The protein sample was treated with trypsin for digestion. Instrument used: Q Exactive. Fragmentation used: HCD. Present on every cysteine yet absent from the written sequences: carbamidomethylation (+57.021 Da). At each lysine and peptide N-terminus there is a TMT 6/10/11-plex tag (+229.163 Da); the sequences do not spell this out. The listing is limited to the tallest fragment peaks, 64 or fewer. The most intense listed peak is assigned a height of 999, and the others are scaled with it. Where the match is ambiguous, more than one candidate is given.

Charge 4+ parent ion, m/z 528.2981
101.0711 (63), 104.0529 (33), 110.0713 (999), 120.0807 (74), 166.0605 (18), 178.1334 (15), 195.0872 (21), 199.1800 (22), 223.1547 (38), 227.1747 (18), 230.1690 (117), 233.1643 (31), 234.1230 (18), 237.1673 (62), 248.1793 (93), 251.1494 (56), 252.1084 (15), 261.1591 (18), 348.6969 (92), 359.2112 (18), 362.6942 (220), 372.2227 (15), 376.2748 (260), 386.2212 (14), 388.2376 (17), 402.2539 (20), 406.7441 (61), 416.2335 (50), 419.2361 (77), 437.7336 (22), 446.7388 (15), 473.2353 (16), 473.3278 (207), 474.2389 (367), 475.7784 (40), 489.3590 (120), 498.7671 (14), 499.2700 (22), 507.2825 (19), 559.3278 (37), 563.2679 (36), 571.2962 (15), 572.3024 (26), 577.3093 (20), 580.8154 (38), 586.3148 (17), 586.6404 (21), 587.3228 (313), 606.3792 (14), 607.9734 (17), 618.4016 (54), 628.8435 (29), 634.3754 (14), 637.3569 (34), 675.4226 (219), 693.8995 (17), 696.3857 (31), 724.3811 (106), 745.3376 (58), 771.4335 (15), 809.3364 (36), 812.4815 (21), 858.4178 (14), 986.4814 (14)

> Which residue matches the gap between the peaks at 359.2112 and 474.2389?
The gap comes to 115.0277. The residue that fits is aspartate (D), residue mass 115.0269.

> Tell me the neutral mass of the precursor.
2109.163 Da, found by subtracting 1.00728 from the m/z and multiplying the difference by 4.

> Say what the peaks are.
376.2748 = y1; 489.3590 = y2; 618.4016 = y3; 675.4226 = y4; 812.4815 = y5; 406.7441 = y5(2+); 507.2825 = y7(2+); 580.8154 = y8(2+); 637.3569 = y9(2+); 693.8995 = y10(2+); 359.2112 = b1; 474.2389 = b2; 587.3228 = b3; 724.3811 = b4; 362.6942 = b4(2+); 419.2361 = b5(2+); 475.7784 = b6(2+); 498.7671 = y7-17(2+); 572.3024 = y8-17(2+); 628.8435 = y9-17(2+); 559.3278 = a3; 696.3857 = a4; 195.0872 = internal HG; 199.1800 = internal IL-28; 223.1547 = internal LH-28; 227.1747 = internal IL; 233.1643 = internal LF-28; 251.1494 = internal LH; 252.1084 = internal NH; 261.1591 = internal LF; 110.0713 = imm H; 120.0807 = imm F; 230.1690 = intact tag

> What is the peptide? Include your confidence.
EDLHILFSNHGEIK
Certainty: 0.99

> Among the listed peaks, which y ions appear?
y1, y2, y3, y4, y5, y7, y8, y9 and y10.

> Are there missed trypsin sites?
Missed cleavages: none.

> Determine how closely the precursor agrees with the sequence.
The m/z should be 528.2979 in theory, so the error is +0.4 ppm.